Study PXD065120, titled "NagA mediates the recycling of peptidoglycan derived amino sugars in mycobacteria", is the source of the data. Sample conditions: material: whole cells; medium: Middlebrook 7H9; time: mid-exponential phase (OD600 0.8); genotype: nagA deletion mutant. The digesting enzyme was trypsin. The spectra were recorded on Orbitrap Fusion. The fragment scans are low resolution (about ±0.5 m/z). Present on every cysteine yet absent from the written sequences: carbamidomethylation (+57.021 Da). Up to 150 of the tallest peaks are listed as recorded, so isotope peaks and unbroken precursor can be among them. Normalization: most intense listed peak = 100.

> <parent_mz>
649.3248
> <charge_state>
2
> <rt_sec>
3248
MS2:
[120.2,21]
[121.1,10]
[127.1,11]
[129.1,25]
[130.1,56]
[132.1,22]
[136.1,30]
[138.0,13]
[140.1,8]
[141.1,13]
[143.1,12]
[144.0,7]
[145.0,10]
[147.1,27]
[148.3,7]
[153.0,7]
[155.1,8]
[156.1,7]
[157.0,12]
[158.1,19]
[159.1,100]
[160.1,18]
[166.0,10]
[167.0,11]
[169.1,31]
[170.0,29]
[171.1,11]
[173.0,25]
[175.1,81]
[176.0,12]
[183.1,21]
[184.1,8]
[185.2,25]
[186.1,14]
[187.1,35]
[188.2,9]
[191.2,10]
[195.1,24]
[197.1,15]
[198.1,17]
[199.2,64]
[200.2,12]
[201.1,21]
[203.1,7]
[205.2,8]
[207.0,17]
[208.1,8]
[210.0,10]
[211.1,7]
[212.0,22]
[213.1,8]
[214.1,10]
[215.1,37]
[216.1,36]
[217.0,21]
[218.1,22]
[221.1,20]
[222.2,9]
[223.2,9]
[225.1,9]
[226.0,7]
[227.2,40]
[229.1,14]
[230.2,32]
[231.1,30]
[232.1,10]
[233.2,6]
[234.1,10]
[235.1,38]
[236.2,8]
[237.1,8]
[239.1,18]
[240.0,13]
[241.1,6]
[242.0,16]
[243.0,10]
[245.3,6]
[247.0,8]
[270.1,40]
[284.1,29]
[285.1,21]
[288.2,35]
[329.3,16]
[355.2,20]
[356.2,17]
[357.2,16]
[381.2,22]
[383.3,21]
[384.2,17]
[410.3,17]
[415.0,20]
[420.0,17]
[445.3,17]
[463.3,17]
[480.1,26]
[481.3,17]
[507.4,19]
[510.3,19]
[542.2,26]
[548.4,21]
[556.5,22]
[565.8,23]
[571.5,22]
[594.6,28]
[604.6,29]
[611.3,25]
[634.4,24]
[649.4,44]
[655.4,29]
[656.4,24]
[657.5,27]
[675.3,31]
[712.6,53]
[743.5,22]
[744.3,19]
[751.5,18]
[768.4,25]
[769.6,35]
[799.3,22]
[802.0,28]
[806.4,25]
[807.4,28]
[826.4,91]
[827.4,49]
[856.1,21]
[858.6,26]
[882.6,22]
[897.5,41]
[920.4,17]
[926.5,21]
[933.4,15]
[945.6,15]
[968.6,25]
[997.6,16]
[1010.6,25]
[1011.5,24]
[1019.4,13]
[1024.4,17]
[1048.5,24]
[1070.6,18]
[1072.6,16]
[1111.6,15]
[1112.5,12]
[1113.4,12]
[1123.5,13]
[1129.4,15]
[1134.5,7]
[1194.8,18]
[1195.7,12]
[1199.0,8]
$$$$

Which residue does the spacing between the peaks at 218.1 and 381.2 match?
The residue mass of tyrosine (Y) is 163.1, which matches the gap of 163.1.

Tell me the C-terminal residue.
It is lysine (K).

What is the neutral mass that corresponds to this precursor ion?
Mass (neutral) 1296.635 Da, computed as (m/z − 1.00728) × 2.

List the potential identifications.
WTLNTATEYAK
Reliability: 99%
Also possible: -

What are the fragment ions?
129.1 (y1-H2O), 136.1 (Imm-Y), 147.1 (y1), 218.1 (y2), 270.1 (b2-H2O), 288.2 (b2), 381.2 (y3), 510.3 (y4), 611.3 (y5), 897.5 (y8), 1010.6 (y9), 1111.6 (y10), 1112.5 (y10 13C), 1134.5 (b10-NH3)

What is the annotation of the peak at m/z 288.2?
Peak at m/z 288.2, assigned b2: the first 2 residues (WT), charge 1+.

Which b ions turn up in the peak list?
b2.